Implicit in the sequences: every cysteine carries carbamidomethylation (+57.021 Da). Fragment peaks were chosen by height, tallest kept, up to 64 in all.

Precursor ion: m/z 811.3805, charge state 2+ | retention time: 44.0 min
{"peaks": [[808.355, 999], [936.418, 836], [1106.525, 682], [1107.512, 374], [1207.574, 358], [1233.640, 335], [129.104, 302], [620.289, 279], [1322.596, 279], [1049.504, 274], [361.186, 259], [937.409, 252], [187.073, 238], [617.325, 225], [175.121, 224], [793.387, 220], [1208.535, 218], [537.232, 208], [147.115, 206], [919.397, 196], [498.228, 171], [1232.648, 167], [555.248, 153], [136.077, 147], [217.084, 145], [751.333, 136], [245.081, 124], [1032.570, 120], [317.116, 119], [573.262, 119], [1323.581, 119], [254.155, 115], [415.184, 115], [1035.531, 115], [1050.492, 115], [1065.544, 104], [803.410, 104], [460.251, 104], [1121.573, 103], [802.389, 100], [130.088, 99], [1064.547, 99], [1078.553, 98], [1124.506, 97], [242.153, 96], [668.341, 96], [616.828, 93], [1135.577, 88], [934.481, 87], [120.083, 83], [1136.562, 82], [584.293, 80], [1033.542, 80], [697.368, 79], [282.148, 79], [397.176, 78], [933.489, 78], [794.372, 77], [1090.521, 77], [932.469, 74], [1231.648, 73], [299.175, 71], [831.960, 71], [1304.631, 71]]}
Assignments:
y1+	175.12
b2+	187.07
int DT	217.08
int LQ	242.15
b3-H2O+	282.15
int GLQ	299.18
y3+	361.19
b4-H2O+	397.18
b4+	415.18
y4+	460.25
b5-H2O+	498.23
b6-H2O+	555.25
b6+	573.26
y5+	620.29
b7-H2O+	668.34
y6+	751.33
precursor-H2O++	802.39
y7+	808.36
y8-NH3+	919.40
y8+	936.42
y9+	1049.50
y10+	1106.53
y11+	1207.57
y12+	1322.60
Possible peptides:
- EGLDTGLQGMCVGER (prob. 0.99)
Modified residues: only the fixed ones | Molecular formula: C64H108N20O25S2 | Precursor mass error: +14.1 ppm | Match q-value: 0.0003 | Organism: Homo sapiens | Neutral mass: 1620.746 Da | Termini: one end was not made by the enzyme | Residues the ladder does not order: E1-G2, G13-E14

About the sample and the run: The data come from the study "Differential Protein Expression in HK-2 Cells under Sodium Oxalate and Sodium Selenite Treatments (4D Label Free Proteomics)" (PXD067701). The sample is from Homo sapiens. Experimental condition: strain: HK-2; material: cells; treatment: sodium oxalate. Digestion of the proteins employed trypsin. Precursors were fragmented using HCD; instrument: Q Exactive.